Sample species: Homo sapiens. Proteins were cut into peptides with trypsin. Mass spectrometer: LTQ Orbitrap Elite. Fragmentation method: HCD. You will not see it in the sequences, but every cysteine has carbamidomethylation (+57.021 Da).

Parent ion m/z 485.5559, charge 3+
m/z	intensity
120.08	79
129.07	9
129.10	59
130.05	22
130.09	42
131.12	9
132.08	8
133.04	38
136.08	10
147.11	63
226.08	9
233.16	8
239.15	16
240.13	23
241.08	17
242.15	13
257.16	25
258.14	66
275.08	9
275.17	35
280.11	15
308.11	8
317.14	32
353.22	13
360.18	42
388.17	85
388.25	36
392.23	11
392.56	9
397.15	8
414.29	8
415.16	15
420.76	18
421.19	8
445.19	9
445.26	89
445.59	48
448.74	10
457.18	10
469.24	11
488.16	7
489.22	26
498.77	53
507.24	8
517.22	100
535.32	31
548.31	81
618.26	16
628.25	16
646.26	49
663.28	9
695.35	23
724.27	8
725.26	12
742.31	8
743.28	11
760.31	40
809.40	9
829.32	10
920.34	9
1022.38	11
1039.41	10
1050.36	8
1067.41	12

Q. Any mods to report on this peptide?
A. No.

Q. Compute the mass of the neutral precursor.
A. In daltons, 1453.646, from (m/z − 1.00728) × 3.

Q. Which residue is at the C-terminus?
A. The residue is lysine (K).

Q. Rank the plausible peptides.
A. RCAEENCFIQK (prob. 99%)

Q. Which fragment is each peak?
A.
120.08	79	immonium F
129.07	9	n/a
129.10	59	y1-H2O
130.05	22	n/a
130.09	42	y1-NH3
131.12	9	n/a
132.08	8	n/a
133.04	38	immonium C(cam)
136.08	10	n/a
147.11	63	y1
226.08	9	n/a
233.16	8	n/a
239.15	16	n/a
240.13	23	n/a
241.08	17	n/a
242.15	13	internal IQ
257.16	25	y2-H2O
258.14	66	y2-NH3
275.08	9	internal NC
275.17	35	y2
280.11	15	internal CF-CO
308.11	8	internal CF
317.14	32	b2
353.22	13	n/a
360.18	42	a3
388.17	85	b3
388.25	36	y3
392.23	11	n/a
392.56	9	n/a
397.15	8	n/a
414.29	8	n/a
415.16	15	n/a
420.76	18	n/a
421.19	8	internal CFI
445.19	9	n/a
445.26	89	n/a
445.59	48	n/a
448.74	10	n/a
457.18	10	n/a
469.24	11	n/a
488.16	7	n/a
489.22	26	a4
498.77	53	n/a
507.24	8	n/a
517.22	100	b4
535.32	31	y4
548.31	81	n/a
618.26	16	a5
628.25	16	b5-H2O
646.26	49	b5
663.28	9	n/a
695.35	23	y5
724.27	8	n/a
725.26	12	n/a
742.31	8	n/a
743.28	11	b6-NH3
760.31	40	b6
809.40	9	y6
829.32	10	n/a
920.34	9	b7
1022.38	11	n/a
1039.41	10	a8
1050.36	8	b8-NH3
1067.41	12	b8

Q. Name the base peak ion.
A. m/z 517.22 is identified as b4, representing the first 4 residues (RCAE), charge 1+.

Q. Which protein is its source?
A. Complement C3 (C3, P01024), residues 1512 to 1522.

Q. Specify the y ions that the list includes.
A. y1, y2, y3, y4, y5 and y6.

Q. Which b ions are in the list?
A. b2, b3, b4, b5, b6, b7 and b8.